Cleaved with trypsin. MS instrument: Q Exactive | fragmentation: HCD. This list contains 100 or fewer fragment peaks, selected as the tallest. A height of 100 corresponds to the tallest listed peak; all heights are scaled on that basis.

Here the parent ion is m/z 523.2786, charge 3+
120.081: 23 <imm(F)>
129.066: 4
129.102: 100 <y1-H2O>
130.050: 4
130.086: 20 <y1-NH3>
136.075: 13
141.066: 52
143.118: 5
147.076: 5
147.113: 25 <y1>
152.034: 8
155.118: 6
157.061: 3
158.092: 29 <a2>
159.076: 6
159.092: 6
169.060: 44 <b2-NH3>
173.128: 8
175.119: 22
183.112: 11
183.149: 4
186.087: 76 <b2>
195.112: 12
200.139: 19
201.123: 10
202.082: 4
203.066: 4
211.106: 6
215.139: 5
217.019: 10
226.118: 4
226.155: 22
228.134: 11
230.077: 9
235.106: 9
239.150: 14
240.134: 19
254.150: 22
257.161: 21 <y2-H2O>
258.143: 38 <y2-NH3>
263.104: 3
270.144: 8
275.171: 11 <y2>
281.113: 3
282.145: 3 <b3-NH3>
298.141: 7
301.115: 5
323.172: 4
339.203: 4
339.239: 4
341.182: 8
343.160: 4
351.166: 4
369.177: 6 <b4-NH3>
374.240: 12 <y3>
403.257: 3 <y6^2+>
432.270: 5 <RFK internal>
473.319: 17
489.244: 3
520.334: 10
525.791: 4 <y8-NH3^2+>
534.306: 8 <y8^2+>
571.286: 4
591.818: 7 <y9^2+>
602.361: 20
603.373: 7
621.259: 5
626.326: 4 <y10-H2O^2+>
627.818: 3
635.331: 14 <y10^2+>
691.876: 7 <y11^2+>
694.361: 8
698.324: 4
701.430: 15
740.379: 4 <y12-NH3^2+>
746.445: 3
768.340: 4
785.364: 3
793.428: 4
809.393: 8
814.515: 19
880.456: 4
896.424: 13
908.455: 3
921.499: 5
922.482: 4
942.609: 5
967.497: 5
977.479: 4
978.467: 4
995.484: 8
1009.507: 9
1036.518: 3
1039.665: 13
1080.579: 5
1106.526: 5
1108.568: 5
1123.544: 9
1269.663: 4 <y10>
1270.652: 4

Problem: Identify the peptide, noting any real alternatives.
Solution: ANLSDFDRFKVQK - 0.99
Probably co-isolated: NANDLPKLVEGLKR, charge 3, m/z 522.97; its peaks: y1 = 175.12, y4 = 473.32, y5 = 602.36, y6 = 701.43, y7 = 814.52, y8 = 942.61, y9 = 1039.67